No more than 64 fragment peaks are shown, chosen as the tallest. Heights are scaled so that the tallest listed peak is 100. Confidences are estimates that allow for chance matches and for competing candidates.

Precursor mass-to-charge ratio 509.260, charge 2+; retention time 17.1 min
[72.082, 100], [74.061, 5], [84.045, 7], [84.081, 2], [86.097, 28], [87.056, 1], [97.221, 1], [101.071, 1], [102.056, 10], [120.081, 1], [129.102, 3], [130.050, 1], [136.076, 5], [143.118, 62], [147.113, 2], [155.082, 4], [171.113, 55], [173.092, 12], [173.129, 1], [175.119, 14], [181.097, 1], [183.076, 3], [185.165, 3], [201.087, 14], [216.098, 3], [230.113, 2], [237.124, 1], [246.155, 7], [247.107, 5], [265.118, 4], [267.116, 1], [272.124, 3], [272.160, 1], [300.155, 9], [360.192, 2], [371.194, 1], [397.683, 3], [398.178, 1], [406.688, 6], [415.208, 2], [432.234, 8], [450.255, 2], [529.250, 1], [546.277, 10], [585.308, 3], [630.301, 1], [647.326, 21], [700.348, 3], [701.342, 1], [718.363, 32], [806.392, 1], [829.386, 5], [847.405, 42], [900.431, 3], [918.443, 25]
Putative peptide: VAEATNWAR - 99%
Mods: none | Molecular formula: C44H68N14O14 | Calculated mass: 1016.5039 Da | Bond coverage: 8 of 8 | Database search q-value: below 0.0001 | Precursor neutral mass: 1016.505 Da | Order not shown by the fragments: none
Ion assignments: {"imm(V)": 72.082, "a2": 143.118, "b2": 171.113, "y7": 847.405, "y6": 718.363, "y8": 918.443, "y5": 647.326, "y1": 175.119, "int(AE)": 201.087, "int(AT)": 173.092, "imm(E)": 102.056, "y4": 546.277, "b3": 300.155, "y3": 432.234, "y2": 246.155, "imm(E-18)": 84.045, "imm(T)": 74.061, "int(AT-18)": 155.082, "int(AE-18)": 183.076, "int(AEA)": 272.124, "y6-18": 700.348, "int(TN)": 216.098, "y8-18": 900.431, "y3-17": 415.208, "y6-17": 701.342, "a3": 272.160, "y4-17": 529.250, "imm(N)": 87.056, "y5-17": 630.301, "b4": 371.194}

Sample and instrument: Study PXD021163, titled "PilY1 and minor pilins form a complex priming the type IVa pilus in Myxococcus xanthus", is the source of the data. The sample is from Myxococcus xanthus DK 1622. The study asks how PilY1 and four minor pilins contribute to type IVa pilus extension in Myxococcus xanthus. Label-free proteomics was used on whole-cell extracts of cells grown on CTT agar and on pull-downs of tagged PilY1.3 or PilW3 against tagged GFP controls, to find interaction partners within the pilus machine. Sample conditions: strain: DK1622 derivative. Digestion of the proteins employed trypsin. Mass spectrometer: Q Exactive.